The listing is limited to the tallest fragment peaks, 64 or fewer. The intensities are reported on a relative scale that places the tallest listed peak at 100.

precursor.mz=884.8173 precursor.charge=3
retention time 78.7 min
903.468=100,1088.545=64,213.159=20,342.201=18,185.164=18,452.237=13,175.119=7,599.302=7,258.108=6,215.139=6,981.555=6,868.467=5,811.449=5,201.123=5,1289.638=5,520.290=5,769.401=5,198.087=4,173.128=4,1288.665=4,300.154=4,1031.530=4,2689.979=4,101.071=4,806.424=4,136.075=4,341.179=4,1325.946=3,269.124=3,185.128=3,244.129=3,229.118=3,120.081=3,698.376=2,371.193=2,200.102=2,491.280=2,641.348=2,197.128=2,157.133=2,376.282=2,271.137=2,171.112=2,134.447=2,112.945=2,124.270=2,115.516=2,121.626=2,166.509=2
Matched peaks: y1 +R 175.119, y4 +LTM 520.290, y7 +GTQ 806.424, y8 +P 903.468, y8^2 452.237, y9 +Q 1031.530, y10 +G 1088.545, y12 +SI 1288.665, b2 +IV 213.159, b3 +E 342.201, b6 +IGE 641.348, b8 +AV 811.449, b9 +G 868.467, b10 +I 981.555, a2 185.164, int IA-CO 157.133, int IG 171.112, int SI-CO 173.128, int IA 185.128, int LT-H2O 197.128, int AQ 200.102, int SI 201.123, int LT 215.139, int VE 229.118, int GEA 258.108, int AAQ 271.137, int EIG 300.154, int IGEA 371.193, immonium Q 101.071
Interpretation: IVEIGEAVGIIAAQSIGQPGTQLTMR
P(correct): 99%
Alternative assignments: none close
PTMs: none | Elemental formula: C115H198N32O37S | Monoisotopic mass: 2651.4316 Da | Error: -0.6 ppm | Order not shown by the fragments: I1-V2, I4-E6, A7-V8, I11-Q14, S15-I16, G20-Q22, L23-M25

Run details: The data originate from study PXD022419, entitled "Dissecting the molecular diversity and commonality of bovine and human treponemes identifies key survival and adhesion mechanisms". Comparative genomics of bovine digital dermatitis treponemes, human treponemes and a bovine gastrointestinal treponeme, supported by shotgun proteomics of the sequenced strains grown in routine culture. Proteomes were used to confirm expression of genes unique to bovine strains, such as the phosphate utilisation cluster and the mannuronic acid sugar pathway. Conditions of this sample: material: cell pellet. Peptides were generated by digestion with trypsin. Instrument: Q Exactive.